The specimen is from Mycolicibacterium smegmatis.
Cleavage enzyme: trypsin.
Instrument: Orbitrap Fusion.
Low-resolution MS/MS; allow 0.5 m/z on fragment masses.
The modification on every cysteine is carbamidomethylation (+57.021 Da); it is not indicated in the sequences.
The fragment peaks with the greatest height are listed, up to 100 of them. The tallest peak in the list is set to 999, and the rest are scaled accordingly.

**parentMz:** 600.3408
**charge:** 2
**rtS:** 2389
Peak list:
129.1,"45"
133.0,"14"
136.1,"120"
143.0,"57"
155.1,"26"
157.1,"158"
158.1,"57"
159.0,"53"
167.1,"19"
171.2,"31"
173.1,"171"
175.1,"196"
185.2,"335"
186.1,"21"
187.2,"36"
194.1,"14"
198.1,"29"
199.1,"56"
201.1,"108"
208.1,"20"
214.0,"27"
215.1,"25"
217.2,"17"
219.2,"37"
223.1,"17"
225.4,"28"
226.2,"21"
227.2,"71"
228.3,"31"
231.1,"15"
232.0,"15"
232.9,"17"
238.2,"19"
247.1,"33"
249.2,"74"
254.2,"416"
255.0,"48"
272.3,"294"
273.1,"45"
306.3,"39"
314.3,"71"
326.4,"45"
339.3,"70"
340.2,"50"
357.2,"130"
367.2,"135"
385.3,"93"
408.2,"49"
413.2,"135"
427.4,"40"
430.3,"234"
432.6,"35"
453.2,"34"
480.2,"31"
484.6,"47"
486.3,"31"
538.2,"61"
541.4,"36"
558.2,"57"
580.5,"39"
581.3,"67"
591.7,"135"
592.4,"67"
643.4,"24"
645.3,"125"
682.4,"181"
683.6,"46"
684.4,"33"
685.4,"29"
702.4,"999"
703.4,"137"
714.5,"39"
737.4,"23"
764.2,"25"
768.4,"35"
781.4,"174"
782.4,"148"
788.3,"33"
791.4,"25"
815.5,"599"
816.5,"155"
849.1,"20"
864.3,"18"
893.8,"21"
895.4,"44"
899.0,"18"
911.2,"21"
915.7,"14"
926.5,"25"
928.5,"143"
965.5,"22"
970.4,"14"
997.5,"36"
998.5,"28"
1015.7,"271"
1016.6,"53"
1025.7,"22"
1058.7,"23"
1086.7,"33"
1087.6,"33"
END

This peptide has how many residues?
The peptide has 12 residues.

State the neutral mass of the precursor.
Subtract 1.00728 from the m/z and multiply the result by 2: 1198.667 Da.

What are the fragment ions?
175.1 is y1 +R | 430.3 is y4 +PSA | 558.2 is y5 +Q | 645.3 is y6 +S | 702.4 is y7 +G | 815.5 is y8 +I | 928.5 is y9 +L | 1015.7 is y10 +S | 1086.7 is y11 +A | 185.2 is b2 +LA | 272.3 is b3 +S | 385.3 is b4 +L | 1025.7 is b11 | 413.2 is y4-NH3 | 254.2 is b3-H2O | 367.2 is b4-H2O | 357.2 is a4 | 157.1 is a2 or y1-H2O | 703.4 is y7 isotope | 816.5 is y8 isotope | 1016.6 is y10 isotope

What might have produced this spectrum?
LASLIGSQPSAR
ID confidence: very high

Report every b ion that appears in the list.
b2, b3, b4 and b11.